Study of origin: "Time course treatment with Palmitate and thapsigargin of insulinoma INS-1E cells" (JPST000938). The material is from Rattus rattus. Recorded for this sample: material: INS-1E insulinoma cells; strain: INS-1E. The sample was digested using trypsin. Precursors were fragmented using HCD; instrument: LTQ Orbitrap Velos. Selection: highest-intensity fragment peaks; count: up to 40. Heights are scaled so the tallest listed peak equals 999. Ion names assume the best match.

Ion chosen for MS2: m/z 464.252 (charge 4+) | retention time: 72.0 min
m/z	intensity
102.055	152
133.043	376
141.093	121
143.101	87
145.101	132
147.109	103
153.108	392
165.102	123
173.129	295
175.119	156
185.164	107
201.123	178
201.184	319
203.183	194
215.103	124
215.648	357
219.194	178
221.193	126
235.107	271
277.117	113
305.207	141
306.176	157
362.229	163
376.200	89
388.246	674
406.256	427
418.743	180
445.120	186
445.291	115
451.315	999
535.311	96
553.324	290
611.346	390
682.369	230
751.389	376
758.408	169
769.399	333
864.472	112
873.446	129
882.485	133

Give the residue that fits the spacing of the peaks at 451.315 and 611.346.
Peak-to-peak difference 160.031; matches cysteine (C) with carbamidomethylation, residue mass 160.031.

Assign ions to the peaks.
451.315 [y1] | 406.256 [b1] | 611.346 [y2] | 133.043 [C(cam) immonium] | 751.389 [b4-H2O] | 769.399 [b4] | 173.129 [internal SL-CO] | 553.324 [b2] | 682.369 [b3] | 201.123 [internal SL] | 758.408 [y3] | 306.176 [y2²⁺] | 102.055 [E immonium] | 305.207 [intact tag] | 882.485 [b5] | 873.446 [y4] | 215.103 [internal VD] | 277.117 [internal FE] | 864.472 [b5-H2O] | 535.311 [b2-H2O]

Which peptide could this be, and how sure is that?
[iTRAQ8plex]-TFESLVDFC[Carbamidomethyl]K[iTRAQ8plex] (0.99)